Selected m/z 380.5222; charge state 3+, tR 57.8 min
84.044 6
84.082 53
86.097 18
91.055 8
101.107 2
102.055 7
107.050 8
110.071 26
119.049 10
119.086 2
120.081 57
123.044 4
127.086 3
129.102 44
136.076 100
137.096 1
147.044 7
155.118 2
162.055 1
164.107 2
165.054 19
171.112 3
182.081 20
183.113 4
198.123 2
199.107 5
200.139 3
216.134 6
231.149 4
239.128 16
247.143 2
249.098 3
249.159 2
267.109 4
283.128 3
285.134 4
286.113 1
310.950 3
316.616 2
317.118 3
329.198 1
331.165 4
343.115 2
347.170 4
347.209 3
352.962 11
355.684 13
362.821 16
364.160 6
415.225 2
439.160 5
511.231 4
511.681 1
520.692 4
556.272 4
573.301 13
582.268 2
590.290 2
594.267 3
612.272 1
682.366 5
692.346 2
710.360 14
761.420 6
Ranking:
- KAFPEHFTY (prob. 99%)
Modified residues: none
Calculated monoisotopic mass: 1138.5447 Da
Error: +0.0 ppm
Bond coverage: 6 of 8
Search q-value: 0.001
Order not fixed by the main ion series: K1-A2, P4-E5
Labelled peaks: y1 182.081, y2 283.128, b2 200.139, b3 347.209, b5 573.301, b6 710.360, b6(2+) 355.684, b2-NH3 183.113, b3-H2O 329.198, b5-NH3 556.272, b6-H2O 692.346, b6-NH3(2+) 347.170, a1 101.107, a6 682.366, int. EH-H2O 249.098, int. EH 267.109, int. HF 285.134, int. PEH 364.160, int. FPEH 511.231, int. PEHFT 612.272, Imm-E-H2O 84.044, Imm-K-NH3 84.082, Imm-E 102.055, Imm-H 110.071, Imm-F 120.081, Imm-Y 136.076

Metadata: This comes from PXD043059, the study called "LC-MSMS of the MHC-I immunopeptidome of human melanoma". This sample is of Homo sapiens origin. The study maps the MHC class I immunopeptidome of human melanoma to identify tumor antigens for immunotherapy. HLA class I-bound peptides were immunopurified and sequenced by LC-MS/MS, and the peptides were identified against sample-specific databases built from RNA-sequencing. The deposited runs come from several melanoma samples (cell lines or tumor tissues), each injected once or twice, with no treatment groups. Experimental condition: extract: MHC class I immunoprecipitated peptides. The samples were not digested with a protease. Acquired on orbitrap.